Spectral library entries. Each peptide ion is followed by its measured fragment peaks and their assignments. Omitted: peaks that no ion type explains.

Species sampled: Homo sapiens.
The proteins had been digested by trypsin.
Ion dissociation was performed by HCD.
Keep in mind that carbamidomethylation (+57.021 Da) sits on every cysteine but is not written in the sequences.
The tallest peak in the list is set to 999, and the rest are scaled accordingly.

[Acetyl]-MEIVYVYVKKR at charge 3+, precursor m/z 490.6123
136.076 415 immonium Y
146.064 653 a1
174.058 445 b1
175.120 101 y1
185.165 82 IV-28 internal
213.159 82 IV internal
215.139 217 EI-28 internal
235.144 390 VY-28 internal
243.134 166 EI internal
263.140 406 VY internal
303.100 194 b2
396.759 153 y6^2
416.185 129 b3
431.309 132 y3
478.294 856 y7^2
527.828 999 y8^2
530.378 409 y4
584.369 180 y9^2
648.890 205 y10^2
693.441 920 y5
792.510 534 y6
955.574 511 y7
Match probability: 0.99

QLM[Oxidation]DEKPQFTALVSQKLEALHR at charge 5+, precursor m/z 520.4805
185.127 132 AL internal
214.154 280 a2
216.096 341 SQ internal
226.117 360 PQ internal
242.148 353 b2
312.176 433 y2
372.157 285 b3-17
425.256 305 y3
433.761 308 y7^2
487.187 167 b4-17
488.784 177 y8-18^2
489.283 333 y13^3
496.297 562 y4
541.306 923 y9^2
590.840 520 y10^2
615.239 141 b5-18
625.337 921 y5
644.302 145 b11-18^2
644.802 176 b11-18^2 13C
647.383 182 y11^2
738.420 999 y6
866.516 540 y7
1081.606 216 y9
Match probability: 0.99

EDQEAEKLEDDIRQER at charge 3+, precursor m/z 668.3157
101.072 117 immonium Q
102.056 105 a1
175.120 240 y1
227.067 105 b2-18
244.094 87 DQ internal
351.207 999 y5^2
355.126 127 b3-18
408.721 137 y6^2
530.756 74 y8^2
587.298 243 y9^2
651.346 242 y10^2
662.314 350 precursor-18^3
715.868 230 y11^2
751.386 393 y12^2
815.908 252 y13^2
871.424 73 y14-17^2
879.937 82 y14^2
Match probability: 0.99